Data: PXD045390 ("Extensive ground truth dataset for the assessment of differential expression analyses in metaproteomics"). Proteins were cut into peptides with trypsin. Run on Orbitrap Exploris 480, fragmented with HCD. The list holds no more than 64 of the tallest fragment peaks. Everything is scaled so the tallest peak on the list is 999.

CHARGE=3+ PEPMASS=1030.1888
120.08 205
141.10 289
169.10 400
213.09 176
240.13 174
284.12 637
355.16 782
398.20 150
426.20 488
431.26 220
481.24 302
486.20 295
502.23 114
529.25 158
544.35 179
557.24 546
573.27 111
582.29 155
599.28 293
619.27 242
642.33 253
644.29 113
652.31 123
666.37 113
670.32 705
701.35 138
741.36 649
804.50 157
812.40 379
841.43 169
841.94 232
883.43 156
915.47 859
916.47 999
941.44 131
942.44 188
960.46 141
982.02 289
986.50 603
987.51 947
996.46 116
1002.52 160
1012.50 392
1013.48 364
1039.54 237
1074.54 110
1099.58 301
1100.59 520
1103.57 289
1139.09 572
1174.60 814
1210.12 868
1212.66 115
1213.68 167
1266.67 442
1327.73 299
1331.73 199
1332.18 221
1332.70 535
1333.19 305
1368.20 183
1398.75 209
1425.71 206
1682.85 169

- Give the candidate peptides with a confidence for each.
    APADAMLAAAQDGGLAFADAGRQDFILGNIK (almost certain)

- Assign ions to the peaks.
  F immonium 120.08, a2 141.10, b2 169.10, b3 240.13, internal PAD 284.12, b4 355.16, a5 398.20, b5 426.20, y4 431.26, internal PADAM 486.20, a6 529.25, y5 544.35, b6 557.24, internal PADAML 599.28, a7 642.33, b7-H2O 652.31, b7 670.32, b8 741.36, y7 804.50, b9 812.40, b10 883.43, y19++ 982.02, b22-H2O++ 1012.50, y20++ 1039.54, y21++ 1103.57, y22++ 1139.09, y23++ 1174.60, y24++ 1210.12, y25++ 1266.67, y12 1331.73, y26++ 1332.18

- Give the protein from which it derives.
  NH(3)-dependent NAD(+) synthetase (nadE2, Q1MJN1, Rhizobium johnstonii), residues 114 to 144; number of other genes with the same peptide: 1.

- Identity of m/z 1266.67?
  Ion: y25++. m/z: 1266.67. Corresponds to the last 25 residues (LAAAQDGGLAFADAGRQDFILGNIK), charge 2+.